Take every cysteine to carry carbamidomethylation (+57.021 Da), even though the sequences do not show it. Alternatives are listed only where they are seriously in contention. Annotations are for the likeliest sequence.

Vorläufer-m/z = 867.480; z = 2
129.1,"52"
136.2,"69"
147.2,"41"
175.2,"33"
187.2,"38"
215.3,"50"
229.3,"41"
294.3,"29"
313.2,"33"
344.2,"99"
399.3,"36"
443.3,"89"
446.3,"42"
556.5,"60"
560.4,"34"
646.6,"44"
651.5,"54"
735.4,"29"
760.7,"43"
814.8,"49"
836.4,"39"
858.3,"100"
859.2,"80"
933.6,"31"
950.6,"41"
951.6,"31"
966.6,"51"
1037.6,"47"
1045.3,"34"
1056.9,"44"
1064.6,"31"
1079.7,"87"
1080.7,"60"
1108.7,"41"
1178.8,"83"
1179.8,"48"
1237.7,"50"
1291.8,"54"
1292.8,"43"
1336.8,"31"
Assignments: y1 +K (147.2), y2 +F (294.3), y5 +PFL (651.5), y7 +GK (836.4), y8 +N (950.6), y9 +E (1079.7), y10 +V (1178.8), y11 +L (1291.8), y11++ (646.6), y13++ +EV (760.7), b2 +DV (215.3), b3 +E (344.2), b4 +V (443.3), b5 +L (556.5), y1-H2O (129.1), a2 (187.2), precursor-H2O++ (858.3), y8 iso1 (951.6), y9 iso1 (1080.7), y10 iso1 (1179.8), y11 iso1 (1292.8)
Best candidate: DVEVLVENGKPFLFK
Confidence: high
Also possible: none close
Modified residues: none | Calculated mass: 1732.9400 Da | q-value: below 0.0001 | Protein match: Zinc finger protein VAR3, chloroplastic (VAR3, Q8S9K3) | Protein's organism: Arabidopsis thaliana | Precursor neutral mass: 1732.945 Da | Residues the ladder does not order: D1-V2, G9-K10, P11-L13

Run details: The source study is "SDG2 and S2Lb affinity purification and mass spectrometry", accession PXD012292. The biological material was derived from Arabidopsis thaliana. The sample: material: seedlings; time: 10 days old. The digest was prepared with trypsin. Data were collected on Orbitrap Fusion. Fragment m/z values are accurate only to about 0.5.